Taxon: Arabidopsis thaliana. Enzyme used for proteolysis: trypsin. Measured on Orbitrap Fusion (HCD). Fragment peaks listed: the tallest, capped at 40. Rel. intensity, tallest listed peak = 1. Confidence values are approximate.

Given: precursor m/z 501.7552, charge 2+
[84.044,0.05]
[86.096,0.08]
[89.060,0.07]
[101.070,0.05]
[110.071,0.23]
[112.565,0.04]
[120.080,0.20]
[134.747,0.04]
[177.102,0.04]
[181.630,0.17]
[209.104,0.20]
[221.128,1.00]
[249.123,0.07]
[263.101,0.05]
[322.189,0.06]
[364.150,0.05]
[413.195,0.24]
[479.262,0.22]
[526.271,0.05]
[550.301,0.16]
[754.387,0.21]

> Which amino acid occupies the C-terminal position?
The residue is tryptophan (W).

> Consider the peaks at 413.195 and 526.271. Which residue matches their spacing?
They sit 113.076 apart, and that matches leucine or isoleucine (L/I) (residue mass 113.084).

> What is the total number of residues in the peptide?
8 residues in total.

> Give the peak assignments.
* 413.195 = y3
* 526.271 = y4
* 754.387 = y6
* 249.123 = b2
* 364.150 = b3
* 221.128 = a2
* 209.104 = int. HA
* 263.101 = int. FD
* 322.189 = int. IHA
* 479.262 = int. DLIH
* 86.096 = immonium L/I
* 110.071 = immonium H
* 120.080 = immonium F

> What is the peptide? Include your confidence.
TFDLIHAW
Confidence: 95%
Runners-up: none close

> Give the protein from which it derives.
Probable methyltransferase PMT9 (At5g14430, Q8VZV7), residues 517 to 524; the same sequence is also encoded elsewhere (other genes: 1).

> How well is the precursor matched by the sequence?
Expected m/z 501.7558; deviation -1.2 ppm.

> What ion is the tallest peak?
Assignment for m/z 221.128: a2, i.e. the first 2 residues (TF), charge 1+, minus CO.

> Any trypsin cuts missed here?
Missed cleavages: none.